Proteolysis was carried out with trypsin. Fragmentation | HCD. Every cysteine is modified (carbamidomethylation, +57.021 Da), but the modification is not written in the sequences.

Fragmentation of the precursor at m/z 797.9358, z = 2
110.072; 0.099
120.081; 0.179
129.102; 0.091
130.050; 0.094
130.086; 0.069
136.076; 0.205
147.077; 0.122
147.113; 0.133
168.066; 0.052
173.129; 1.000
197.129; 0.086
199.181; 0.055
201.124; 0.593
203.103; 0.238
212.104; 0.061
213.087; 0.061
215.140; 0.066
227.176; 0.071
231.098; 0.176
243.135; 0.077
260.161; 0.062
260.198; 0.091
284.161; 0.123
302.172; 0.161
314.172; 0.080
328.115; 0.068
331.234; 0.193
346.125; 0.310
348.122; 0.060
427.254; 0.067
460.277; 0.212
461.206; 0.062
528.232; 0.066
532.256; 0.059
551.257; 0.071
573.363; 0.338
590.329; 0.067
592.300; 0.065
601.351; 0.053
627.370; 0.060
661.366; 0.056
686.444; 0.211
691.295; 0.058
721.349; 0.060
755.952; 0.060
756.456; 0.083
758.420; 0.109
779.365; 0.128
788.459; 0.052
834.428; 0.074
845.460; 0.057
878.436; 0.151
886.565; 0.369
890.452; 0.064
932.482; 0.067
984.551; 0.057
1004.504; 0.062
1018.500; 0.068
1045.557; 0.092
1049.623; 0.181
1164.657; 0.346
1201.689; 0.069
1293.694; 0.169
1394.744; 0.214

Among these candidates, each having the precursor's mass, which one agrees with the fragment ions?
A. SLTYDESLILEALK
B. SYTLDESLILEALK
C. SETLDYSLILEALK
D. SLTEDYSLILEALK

The answer is D. Totals of matched b and y ions: 11 for A, 7 for B, 9 for C and 13 for D.

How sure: 0.99
Labelled peaks:
mz,ion
147.113,y1
260.198,y2
331.234,y3
460.277,y4
573.363,y5
686.444,y6
886.565,y8
1049.623,y9
1164.657,y10
1293.694,y11
1394.744,y12
201.124,b2
302.172,b3
129.102,y1-18
130.086,y1-17
284.161,b3-18
528.232,b5-18
691.295,b6-18
1004.504,b9-18
173.129,a2
197.129,LT-18 internal
199.181,LI-28 internal
203.103,TE-28 internal
213.087,TE-18 internal
215.140,LT internal
227.176,LI internal
231.098,TE internal
243.135,LE internal
314.172,LEA internal
328.115,TED-18 internal
346.125,TED internal
427.254,ILEA internal
136.076,Y immonium